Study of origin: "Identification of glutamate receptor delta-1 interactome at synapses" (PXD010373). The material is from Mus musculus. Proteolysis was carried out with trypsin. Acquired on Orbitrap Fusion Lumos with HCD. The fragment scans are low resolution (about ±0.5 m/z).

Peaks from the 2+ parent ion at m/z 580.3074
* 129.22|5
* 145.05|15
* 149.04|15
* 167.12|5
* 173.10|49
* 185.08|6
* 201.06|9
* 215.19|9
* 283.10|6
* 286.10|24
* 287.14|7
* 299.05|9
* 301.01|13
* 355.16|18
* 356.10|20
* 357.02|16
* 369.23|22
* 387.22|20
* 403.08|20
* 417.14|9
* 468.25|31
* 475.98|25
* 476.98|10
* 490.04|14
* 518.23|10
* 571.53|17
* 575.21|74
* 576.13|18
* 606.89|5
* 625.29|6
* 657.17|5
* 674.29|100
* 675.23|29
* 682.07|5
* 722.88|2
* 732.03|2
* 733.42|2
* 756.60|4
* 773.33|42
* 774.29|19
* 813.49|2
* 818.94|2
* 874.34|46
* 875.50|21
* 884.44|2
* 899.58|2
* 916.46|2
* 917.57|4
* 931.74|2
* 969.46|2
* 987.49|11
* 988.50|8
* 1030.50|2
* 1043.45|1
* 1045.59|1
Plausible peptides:
* ERAERELEK (95%)
Bonds covered: 5 of 8
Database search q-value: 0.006
Species: Mus musculus
Stretches of unproven order: A3-E4, E6-L7, E8-K9
Annotated peaks: 518.23 = y4 | 674.29 = y5 | 874.34 = y7 | 1030.50 = y8 | 286.10 = b2 | 884.44 = b7 | 625.29 = b5-NH3 | 571.53 = parent-H2O(2+) | 675.23 = y5 M+1 | 875.50 = y7 M+1